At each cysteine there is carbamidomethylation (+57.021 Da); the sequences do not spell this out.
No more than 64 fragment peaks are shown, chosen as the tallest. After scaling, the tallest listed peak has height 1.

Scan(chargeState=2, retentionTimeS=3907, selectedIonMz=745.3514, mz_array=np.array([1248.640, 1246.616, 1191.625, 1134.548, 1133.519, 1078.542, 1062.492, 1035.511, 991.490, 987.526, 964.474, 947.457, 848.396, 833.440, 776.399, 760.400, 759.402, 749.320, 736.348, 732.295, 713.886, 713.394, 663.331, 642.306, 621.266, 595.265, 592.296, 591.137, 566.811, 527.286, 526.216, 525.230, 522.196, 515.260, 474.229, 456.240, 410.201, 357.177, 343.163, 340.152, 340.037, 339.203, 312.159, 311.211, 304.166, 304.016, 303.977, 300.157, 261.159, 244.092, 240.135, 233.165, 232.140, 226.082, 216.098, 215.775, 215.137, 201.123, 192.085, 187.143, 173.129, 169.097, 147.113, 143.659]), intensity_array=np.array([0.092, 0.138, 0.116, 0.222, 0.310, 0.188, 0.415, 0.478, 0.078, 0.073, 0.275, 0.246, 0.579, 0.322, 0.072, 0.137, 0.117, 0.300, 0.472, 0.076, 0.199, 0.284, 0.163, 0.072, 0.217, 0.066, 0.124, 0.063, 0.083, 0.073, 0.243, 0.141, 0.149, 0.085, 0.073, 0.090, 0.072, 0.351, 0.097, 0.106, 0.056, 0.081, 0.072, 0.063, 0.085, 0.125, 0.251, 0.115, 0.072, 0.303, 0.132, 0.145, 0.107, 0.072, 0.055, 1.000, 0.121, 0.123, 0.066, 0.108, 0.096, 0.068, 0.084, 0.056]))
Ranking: no confident match
Precursor neutral mass: 1488.688 Da

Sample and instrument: Sample origin: Bos taurus. Recorded for this sample: material: hypothalamic arcuate nucleus. Proteolysis was carried out with trypsin. Instrument and fragmentation method: Q Exactive HF, HCD.